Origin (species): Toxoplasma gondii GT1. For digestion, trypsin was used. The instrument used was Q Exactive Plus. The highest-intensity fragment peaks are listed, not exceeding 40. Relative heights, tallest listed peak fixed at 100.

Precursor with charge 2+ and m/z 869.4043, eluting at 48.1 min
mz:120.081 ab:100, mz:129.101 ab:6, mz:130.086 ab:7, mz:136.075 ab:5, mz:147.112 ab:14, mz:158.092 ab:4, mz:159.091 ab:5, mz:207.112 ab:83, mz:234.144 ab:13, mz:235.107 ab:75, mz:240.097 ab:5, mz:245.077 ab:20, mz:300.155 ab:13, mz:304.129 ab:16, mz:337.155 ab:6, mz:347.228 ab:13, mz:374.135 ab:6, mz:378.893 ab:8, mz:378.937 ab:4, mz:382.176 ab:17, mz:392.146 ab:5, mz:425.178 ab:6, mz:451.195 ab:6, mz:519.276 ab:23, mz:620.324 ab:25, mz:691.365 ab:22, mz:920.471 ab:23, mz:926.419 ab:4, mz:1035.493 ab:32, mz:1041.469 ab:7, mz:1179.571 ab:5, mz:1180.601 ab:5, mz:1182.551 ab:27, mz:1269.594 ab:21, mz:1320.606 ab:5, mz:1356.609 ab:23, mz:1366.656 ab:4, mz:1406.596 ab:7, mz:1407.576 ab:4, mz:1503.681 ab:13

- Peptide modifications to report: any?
  Modifications to report: none.

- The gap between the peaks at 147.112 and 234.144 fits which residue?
  The spacing comes out at 87.032. That corresponds to serine (S), residue mass 87.032.

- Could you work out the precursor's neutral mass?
  Result 1736.794 Da; calc: (m/z − 1.00728) × 2.

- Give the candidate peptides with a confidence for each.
  SFFSSFDTQATGDLSK
How sure: 99%

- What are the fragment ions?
  120.081: F immonium
129.101: y1-H2O
130.086: y1-NH3
147.112: y1
207.112: a2
234.144: y2
235.107: b2
347.228: y3
382.176: b3
451.195: b4-H2O
519.276: y5
620.324: y6
691.365: y7
920.471: y9
1035.493: y10
1182.551: y11
1269.594: y12
1356.609: y13
1503.681: y14

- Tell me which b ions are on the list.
  b2 and b3.

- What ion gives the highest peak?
  Peak at m/z 120.081, assigned F immonium: the immonium ion of phenylalanine.

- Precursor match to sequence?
  Taking 869.4019 as the calculated m/z, the error equals +2.7 ppm.

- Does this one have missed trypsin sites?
  Count: 0.